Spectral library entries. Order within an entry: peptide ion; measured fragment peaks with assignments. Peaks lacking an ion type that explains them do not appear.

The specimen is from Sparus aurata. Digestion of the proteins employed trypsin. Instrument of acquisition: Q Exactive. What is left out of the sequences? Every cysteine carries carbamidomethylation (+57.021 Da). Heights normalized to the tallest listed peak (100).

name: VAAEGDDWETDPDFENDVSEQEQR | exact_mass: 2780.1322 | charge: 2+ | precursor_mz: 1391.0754
m/z	intensity	annotation
1937.7943	10	y16
1809.7542	26	y15 13C
1808.7516	21	y15
1707.7012	18	y14
1592.6765	100	y13
1575.6548	17	y13-NH3
1495.6178	8	y12
1380.6121	7	y11
1233.5305	10	y10
1189.4675	9	b11
1171.4421	6	b11-H2O
1104.4834	18	y9
990.4474	9	y8
973.3813	7	b9
875.4230	19	y7
844.3475	6	b8
776.3503	40	y6
689.3179	7	y5
658.2665	9	b7
560.2776	17	y4
543.2391	7	b6
532.2029	5	int(DWET)
489.1958	7	int(PDFE)
432.2191	7	y3
373.1340	7	int(AEGD)
371.1908	6	b4
303.1762	12	y2
302.1128	6	int(DW)
302.0971	4	int(EGD)
272.1232	5	int(AAE)
258.1074	6	int(EQ)
201.0857	6	int(AE)
How sure: 0.99

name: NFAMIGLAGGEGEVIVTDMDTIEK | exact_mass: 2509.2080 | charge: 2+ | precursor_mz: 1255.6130
m/z	intensity	annotation
2047.0042	8	y20
1933.9287	30	y19
1876.9016	6	y18
1763.8248	30	y17
1692.7878	43	y16
1635.7679	16	y15
1449.7023	17	y13
1392.6757	15	y12
1263.6428	12	y11
1164.5748	20	y10
1051.4900	31	y9
952.4216	37	y8
851.3765	13	y7
818.4177	7	b8
801.3950	6	b8-NH3
747.3806	7	b7
736.3495	16	y6
730.3532	7	b7-NH3
634.2965	13	b6
617.2701	14	b6-NH3
605.3090	8	y5
577.2769	9	b5
490.2836	12	y4
464.1933	29	b4
447.1661	4	b4-NH3
389.2366	6	y3
333.1532	100	b3
316.1273	5	b3-NH3
315.1432	4	b3-H2O
305.1586	4	a3
276.1534	9	y2
262.1166	47	b2
258.1430	6	y2-H2O
245.0901	7	b2-NH3
242.1481	5	int(GLA)
234.1220	10	a2
How sure: 0.99

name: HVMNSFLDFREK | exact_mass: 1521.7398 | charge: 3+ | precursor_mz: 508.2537
m/z	intensity	annotation
807.4313	12	y6
716.3160	5	b6
694.3474	23	y5
579.3224	22	y4
569.2471	18	b5
551.2361	9	b5-H2O
482.2158	6	b4
290.1653	5	y4²⁺
237.1335	14	b2
209.1387	16	a2
147.1122	32	y1
130.0858	17	y1-NH3
129.1018	38	y1-H2O
120.0805	100	immonium F
110.0712	51	immonium H
How sure: 0.99

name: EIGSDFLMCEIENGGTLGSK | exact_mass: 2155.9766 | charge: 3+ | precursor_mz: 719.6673
m/z	intensity	annotation
1104.5482	22	y11
975.5068	38	y10
862.4226	100	y9
845.4016	24	y9-NH3
844.4117	25	y9-H2O
762.3635	25	b7
744.3530	28	b7-H2O
733.3799	75	y8
649.2804	21	b6
631.2694	31	b6-H2O
619.3383	53	y7
562.3176	19	y6
484.2019	35	b5-H2O
404.2484	26	y4
357.1754	25	int(IEN)
339.1648	27	int(IEN-H2O)
291.1649	48	y3
243.1329	20	b2
225.1223	23	b2-H2O
215.1381	63	a2
How sure: 0.99

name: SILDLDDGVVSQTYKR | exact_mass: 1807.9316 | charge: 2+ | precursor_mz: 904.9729
m/z	intensity	annotation
1495.7327	35	y13
1380.7117	22	y12
1267.6230	66	y11
1037.5693	59	y9
881.4800	73	y7
804.9114	27	y14²⁺
782.4116	63	y6
429.2323	37	b4
201.1225	100	b2
175.1182	30	y1
173.1278	95	a2
How sure: 0.99

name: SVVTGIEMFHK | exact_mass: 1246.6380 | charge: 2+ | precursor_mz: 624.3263
m/z	intensity	annotation
1061.5415	18	y9
962.4716	39	y8
861.4225	29	y7
691.3191	14	y5
562.2795	12	y4
431.2401	11	y3
300.1541	40	int(GIE)
286.1741	12	b3
284.1707	26	y2
266.1602	12	y2-H2O
187.1069	81	b2
159.1121	100	a2
147.1122	43	y1
130.0858	35	y1-NH3
129.1018	55	y1-H2O
120.0805	68	immonium F
110.0712	43	immonium H
104.0529	11	immonium M
102.0550	40	immonium E
How sure: 0.99